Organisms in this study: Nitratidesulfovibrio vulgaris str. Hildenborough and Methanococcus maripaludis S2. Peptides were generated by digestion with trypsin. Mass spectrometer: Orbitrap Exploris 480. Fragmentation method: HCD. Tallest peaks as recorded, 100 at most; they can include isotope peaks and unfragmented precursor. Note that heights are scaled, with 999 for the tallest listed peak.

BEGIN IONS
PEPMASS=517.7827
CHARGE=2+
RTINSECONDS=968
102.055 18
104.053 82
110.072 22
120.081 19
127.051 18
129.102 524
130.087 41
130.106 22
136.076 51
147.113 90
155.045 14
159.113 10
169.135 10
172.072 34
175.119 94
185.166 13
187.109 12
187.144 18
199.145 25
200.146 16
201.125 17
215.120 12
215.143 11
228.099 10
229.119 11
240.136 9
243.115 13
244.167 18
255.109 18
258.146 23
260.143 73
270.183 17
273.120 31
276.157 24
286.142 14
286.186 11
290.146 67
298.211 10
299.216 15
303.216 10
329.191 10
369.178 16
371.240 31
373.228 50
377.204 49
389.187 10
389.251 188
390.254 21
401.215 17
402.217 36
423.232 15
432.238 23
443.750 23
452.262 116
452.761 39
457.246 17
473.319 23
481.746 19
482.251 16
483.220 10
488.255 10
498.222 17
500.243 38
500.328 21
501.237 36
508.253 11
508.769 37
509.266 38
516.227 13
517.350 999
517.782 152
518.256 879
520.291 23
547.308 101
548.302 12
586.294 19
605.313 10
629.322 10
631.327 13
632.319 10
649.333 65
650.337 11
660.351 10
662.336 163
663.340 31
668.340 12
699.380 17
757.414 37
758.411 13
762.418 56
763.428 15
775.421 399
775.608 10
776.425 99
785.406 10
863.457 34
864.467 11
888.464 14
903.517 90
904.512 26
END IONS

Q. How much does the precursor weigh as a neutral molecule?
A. From (m/z − 1.00728) × 2 we get 1033.551 Da.

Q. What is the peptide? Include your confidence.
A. MKIDGLTEK
Confidence: 0.99
Other contenders: -

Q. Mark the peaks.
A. y1 = 147.113; y2 = 276.157; y3 = 377.204; y5 = 547.308; y6 = 662.336; y7 = 775.421; y8 = 903.517; y8^2 = 452.262; b2 = 260.143; b3 = 373.228; b4 = 488.255; y1-H2O = 129.102; y1-NH3 = 130.087; y2-H2O = 258.146; y7-H2O = 757.414; y8-NH3^2 = 443.750; b2-NH3 = 243.115; precursor-NH3^2 = 509.266; precursor^2 = 517.782; internal ID-CO = 201.125; internal ID = 229.119; internal IDG = 286.142; immonium E = 102.055; immonium M = 104.053; y1-H2O M+1 = 130.106; y8^2 M+1 = 452.761; y6 M+1 = 663.340; y7-H2O M+1 = 758.411; y7 M+1 = 776.425

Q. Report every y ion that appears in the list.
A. y1, y2, y3, y5, y6, y7 and y8.